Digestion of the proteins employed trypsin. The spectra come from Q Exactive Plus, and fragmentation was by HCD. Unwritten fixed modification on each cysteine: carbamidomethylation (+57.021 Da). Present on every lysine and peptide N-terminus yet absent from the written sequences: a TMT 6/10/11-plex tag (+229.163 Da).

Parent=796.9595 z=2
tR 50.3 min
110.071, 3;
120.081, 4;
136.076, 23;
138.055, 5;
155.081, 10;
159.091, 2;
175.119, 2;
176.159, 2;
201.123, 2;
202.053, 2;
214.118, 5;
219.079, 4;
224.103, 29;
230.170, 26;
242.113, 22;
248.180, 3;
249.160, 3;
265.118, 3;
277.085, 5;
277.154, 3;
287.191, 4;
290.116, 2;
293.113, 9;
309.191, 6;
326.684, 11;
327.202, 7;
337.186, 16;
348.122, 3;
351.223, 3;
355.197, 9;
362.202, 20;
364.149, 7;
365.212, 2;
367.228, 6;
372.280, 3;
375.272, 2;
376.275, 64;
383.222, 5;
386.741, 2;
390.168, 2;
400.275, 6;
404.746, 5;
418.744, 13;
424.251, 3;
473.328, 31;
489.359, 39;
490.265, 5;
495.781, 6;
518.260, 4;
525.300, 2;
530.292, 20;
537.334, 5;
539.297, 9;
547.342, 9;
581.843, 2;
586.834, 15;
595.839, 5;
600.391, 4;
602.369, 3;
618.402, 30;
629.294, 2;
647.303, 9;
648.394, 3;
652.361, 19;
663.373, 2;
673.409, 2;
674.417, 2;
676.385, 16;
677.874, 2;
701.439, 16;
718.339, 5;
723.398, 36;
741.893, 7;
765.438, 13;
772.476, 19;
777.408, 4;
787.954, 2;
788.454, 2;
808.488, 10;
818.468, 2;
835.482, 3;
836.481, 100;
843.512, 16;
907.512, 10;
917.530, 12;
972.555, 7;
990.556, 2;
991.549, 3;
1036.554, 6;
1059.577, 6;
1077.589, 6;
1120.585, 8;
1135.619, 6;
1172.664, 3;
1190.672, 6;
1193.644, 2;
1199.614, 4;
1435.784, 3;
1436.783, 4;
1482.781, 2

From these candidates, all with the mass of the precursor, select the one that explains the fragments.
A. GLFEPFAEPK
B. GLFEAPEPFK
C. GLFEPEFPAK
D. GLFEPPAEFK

Selected: A, GLFEPFAEPK. Matched b and y ion counts: 12 for A, 7 for B, 7 for C and 7 for D.

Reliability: 99%
Labelled peaks:
m/z 376.275: y1
m/z 473.328: y2
m/z 602.369: y3
m/z 673.409: y4
m/z 917.530: y6
m/z 1193.644: y8
m/z 287.191: b1
m/z 400.275: b2
m/z 547.342: b3
m/z 676.385: b4
m/z 991.549: b7
m/z 1120.585: b8
m/z 372.280: a2
m/z 648.394: a4
m/z 787.954: parent-H2O++
m/z 120.081: imm. F
m/z 230.170: intact tag
m/z 788.454: parent-H2O++ M+1
Probably mixed in: HGIDALPGSLYEAAM[+15.9949]ELK, charge 3, m/z 797.10; its peaks: b2 424.251, y2 489.359, b3 537.334, y3 618.402, b4 652.361, b5 723.398, y4 765.438, b6 836.481, y6 907.512, b8 990.556, y7 1036.554, b9 1077.589, b10 1190.672, y8 1199.614, b12 1482.781